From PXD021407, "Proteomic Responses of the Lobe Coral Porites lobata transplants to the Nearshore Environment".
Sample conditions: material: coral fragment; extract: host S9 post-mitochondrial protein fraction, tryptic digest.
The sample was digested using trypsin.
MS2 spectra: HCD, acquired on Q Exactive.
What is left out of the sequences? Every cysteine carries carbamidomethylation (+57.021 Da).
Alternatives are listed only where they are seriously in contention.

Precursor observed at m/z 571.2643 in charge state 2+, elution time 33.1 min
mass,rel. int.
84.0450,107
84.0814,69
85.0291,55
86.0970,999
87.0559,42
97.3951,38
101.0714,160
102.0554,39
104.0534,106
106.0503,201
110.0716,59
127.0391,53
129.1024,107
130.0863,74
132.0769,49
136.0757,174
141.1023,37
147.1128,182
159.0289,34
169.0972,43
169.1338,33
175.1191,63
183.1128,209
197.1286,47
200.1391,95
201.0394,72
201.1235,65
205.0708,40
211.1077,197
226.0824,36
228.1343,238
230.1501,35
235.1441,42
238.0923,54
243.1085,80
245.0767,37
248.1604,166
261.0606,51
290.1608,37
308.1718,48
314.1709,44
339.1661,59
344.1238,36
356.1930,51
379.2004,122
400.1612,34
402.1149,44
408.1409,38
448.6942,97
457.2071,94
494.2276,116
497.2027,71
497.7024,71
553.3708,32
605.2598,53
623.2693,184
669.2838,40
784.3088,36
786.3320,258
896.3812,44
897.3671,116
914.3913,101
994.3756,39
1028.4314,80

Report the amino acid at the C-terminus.
Lysine, written K.

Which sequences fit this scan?
LNQYEDMTK 99%

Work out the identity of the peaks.
84.0450: immonium E-H2O; 84.0814: immonium K-NH3; 86.0970: immonium L/I; 87.0559: immonium N; 101.0714: immonium Q; 102.0554: immonium E; 104.0534: immonium M; 129.1024: y(1)-H2O; 130.0863: y(1)-NH3; 136.0757: immonium Y; 147.1128: y(1); 200.1391: a(2); 211.1077: b(2)-NH3; 228.1343: b(2); 230.1501: y(2)-H2O; 243.1085: NQ internal; 245.0767: ED internal; 248.1604: y(2); 339.1661: b(3)-NH3; 356.1930: b(3); 379.2004: y(3); 408.1409: YED internal; 448.6942: y(7)-H2O(2+); 494.2276: y(4); 605.2598: y(5)-H2O; 623.2693: y(5); 786.3320: y(6); 896.3812: y(7)-H2O; 897.3671: y(7)-NH3; 914.3913: y(7); 1028.4314: y(8)

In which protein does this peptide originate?
GTP:AMP phosphotransferase, mitochondrial (PLOB_00043887, A0ABN8PI07), residues 199 to 207.